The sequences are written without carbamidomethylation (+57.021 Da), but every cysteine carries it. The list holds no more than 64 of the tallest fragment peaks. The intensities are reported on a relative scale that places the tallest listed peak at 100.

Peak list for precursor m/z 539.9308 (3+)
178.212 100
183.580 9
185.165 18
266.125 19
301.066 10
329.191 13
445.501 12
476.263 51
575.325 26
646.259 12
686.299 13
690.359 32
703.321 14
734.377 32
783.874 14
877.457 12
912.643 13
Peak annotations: y(3) +GPR at 329.191, y(4) +F at 476.263, y(5) +V at 575.325, y(6) +D at 690.359, b(2) +HQ at 266.125, b(6) at 686.299
Leading candidate: HQFGTDK(gg)DVFGPR
Est. probability: 99%
Also possible: none
Mods: a diglycine remnant of ubiquitin on K7
Chemical formula: C71H104N22O22
Precursor error: +0.6 ppm
Cleavages seen: 6 of 12
Protein's organism: Homo sapiens

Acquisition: The origin of the sample is Homo sapiens. Recorded for this sample: strain: HEK293T; material: cells; genotype: mysterin RING finger and RZ finger mutant (H4014N/H4509A) overexpression; extract: K-ε-GG ubiquitin remnant peptide enrichment. Enzymatic digestion was performed using trypsin. Fragmentation was carried out by HCD, with Orbitrap Fusion Lumos as the instrument.